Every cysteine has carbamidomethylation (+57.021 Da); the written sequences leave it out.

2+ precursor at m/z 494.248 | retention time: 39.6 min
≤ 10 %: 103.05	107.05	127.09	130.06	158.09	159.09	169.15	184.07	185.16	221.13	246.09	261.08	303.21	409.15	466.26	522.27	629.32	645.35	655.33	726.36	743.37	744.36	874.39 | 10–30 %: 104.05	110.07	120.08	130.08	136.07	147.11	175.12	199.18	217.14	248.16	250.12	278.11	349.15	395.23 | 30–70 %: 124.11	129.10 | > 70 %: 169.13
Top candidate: LMNYAFTK
Conf.: very high
Modifications: none
Calculated mass: 986.4895 Da
Matched intensity: 44%
Cleavages seen: 7 of 7
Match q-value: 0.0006
Organism: Streptomyces coelicolor
Neutral mass: 986.481 Da
Fragment ions: {"y1": 147.11, "y2": 248.16, "y3": 395.23, "y4": 466.26, "y5": 629.32, "y6": 743.37, "y7": 874.39, "y1-H2O": 129.10, "y1-NH3": 130.08, "a2": 217.14, "int. NYA": 349.15, "int. MNY": 409.15, "imm. M": 104.05, "imm. F": 120.08, "imm. Y": 136.07}

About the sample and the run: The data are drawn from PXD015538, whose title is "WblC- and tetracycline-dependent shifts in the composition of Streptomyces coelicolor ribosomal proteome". Sample organism: Streptomyces coelicolor A3(2). The protease used was trypsin. MS/MS on Q Exactive, fragmentation by HCD.